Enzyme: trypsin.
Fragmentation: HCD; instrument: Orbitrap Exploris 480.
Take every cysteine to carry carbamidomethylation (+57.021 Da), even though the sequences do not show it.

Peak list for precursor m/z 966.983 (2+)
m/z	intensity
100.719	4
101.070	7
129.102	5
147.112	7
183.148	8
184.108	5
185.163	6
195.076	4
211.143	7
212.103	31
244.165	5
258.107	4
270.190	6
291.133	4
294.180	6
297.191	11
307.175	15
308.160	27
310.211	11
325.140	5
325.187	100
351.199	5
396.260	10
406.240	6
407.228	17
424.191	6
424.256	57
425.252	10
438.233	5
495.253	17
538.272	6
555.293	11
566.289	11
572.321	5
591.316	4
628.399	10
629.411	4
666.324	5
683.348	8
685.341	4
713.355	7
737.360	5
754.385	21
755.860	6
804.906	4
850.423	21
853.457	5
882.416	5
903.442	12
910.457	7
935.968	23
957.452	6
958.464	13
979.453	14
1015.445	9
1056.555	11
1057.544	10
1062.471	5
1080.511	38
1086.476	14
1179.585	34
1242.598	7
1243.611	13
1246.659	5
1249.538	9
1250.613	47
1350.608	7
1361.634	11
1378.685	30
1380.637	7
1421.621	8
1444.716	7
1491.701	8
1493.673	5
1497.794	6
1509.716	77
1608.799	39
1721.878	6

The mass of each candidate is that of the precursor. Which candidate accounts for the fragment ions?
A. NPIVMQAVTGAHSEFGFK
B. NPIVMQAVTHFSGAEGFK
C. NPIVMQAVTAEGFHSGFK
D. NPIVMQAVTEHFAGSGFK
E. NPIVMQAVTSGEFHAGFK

Answer: D
The b and y ions that match come to 19 for A, 19 for B, 20 for C, 24 for D and 19 for E.

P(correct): 99%
Identified fragments:
147.112 → y1
294.180 → y2
351.199 → y3
438.233 → y4
495.253 → y5
566.289 → y6
713.355 → y7
850.423 → y8
979.453 → y9
1080.511 → y10
1179.585 → y11
1250.613 → y12
1378.685 → y13
1509.716 → y14
1608.799 → y15
804.906 → y15^2
1721.878 → y16
212.103 → b2
325.187 → b3
424.256 → b4
555.293 → b5
683.348 → b6
754.385 → b7
853.457 → b8
129.102 → y1-H2O
1361.634 → y13-NH3
1491.701 → y14-H2O
195.076 → b2-NH3
307.175 → b3-H2O
308.160 → b3-NH3
406.240 → b4-H2O
407.228 → b4-NH3
538.272 → b5-NH3
666.324 → b6-NH3
737.360 → b7-NH3
184.108 → a2
297.191 → a3
396.260 → a4
958.464 → prec-NH3^2
183.148 → int. PI-CO
211.143 → int. PI
310.211 → int. PIV
101.070 → imm Q